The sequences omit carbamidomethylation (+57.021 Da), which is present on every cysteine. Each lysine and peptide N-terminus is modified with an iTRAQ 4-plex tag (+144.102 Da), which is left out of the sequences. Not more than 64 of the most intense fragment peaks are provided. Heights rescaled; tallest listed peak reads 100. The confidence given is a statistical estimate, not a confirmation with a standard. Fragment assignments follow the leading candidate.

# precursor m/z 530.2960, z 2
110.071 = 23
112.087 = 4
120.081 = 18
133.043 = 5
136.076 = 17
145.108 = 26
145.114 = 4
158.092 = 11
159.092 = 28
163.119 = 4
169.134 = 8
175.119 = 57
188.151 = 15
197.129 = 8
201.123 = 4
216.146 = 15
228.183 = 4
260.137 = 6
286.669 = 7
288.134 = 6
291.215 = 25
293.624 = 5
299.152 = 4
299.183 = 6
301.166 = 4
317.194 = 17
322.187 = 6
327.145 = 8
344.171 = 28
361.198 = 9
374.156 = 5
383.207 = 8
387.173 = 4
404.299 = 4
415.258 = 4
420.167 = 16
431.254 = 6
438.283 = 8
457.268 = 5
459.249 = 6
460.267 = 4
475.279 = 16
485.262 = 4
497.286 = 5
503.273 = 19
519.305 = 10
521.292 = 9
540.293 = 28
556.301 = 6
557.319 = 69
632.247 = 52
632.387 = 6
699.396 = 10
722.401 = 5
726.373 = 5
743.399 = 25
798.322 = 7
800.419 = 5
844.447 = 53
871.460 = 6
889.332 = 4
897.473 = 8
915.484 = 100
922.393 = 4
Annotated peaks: [(175.12, "y1 +R"), (361.20, "y2 +W"), (460.27, "y3 +V"), (557.32, "y4 +P"), (743.40, "y5 +W"), (844.45, "y6 +T"), (216.15, "b1 +A"), (317.19, "b2 +T"), (503.27, "b3 +W"), (699.40, "b5 +PV"), (158.09, "y1-NH3"), (344.17, "y2-NH3"), (540.29, "y4-NH3"), (726.37, "y5-NH3"), (299.18, "b2-H2O"), (485.26, "b3-H2O"), (188.15, "a1"), (475.28, "a3"), (521.29, "precursor-H2O^2"), (169.13, "int(PV-CO)"), (197.13, "int(PV)"), (260.14, "int(TW-CO)"), (288.13, "int(TW)"), (383.21, "int(WPV)"), (112.09, "immonium R-NH3"), (159.09, "immonium W"), (145.11, "intact tag")]
Possible peptides:
1. ATWPVWR | 99%
Modified residues: only the fixed ones
Formula: C49[13C]3H74N13[15N]O10
Theoretical neutral mass: 1058.5783 Da
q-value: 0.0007
Source protein: Unconventional myosin-Ie (Myo1e, E9Q634)
Protein positions: 642-648
Organism: Mus musculus
Order not fixed by the main ion series: none

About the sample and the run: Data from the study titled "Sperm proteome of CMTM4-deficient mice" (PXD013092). Taxonomy: Mus musculus. Recorded for this sample: material: sperm; itraq mix: Cmtm4 knockout and wild type. Peptides were generated by digestion with trypsin. Spectrometer: Q Exactive.